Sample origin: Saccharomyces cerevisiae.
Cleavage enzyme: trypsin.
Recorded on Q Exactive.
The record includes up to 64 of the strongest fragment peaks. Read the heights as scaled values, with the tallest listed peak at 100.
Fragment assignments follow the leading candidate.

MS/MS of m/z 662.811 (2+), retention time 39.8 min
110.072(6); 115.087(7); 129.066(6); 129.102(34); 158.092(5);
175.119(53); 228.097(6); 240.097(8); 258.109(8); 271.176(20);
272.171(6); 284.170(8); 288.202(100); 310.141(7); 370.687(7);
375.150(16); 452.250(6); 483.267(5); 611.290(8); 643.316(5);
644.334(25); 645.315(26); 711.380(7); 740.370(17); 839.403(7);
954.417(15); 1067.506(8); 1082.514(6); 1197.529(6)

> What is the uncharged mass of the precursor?
Applying (m/z − 1.00728) × 2 yields 1323.607 Da.

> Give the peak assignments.
y1 +R (175.119) | y2 +P (272.171) | y5 +DSH (611.290) | y7 +EV (839.403) | y8 +D (954.417) | y9 +L (1067.506) | b2 +EQ (258.109) | y1-NH3 (158.092) | b2-H2O (240.097) | imm H (110.072)

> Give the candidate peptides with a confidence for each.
{"EQLDEVDSHPR": "99%"}

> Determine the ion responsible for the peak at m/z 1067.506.
The peak at m/z 1067.506 is the ion y9, which here means the last 9 residues (LDEVDSHPR), charge 1+.

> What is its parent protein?
Nuclear protein STH1/NPS1 (STH1, P32597), residues 1264 to 1274.

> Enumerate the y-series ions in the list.
y1, y2, y5, y7, y8 and y9.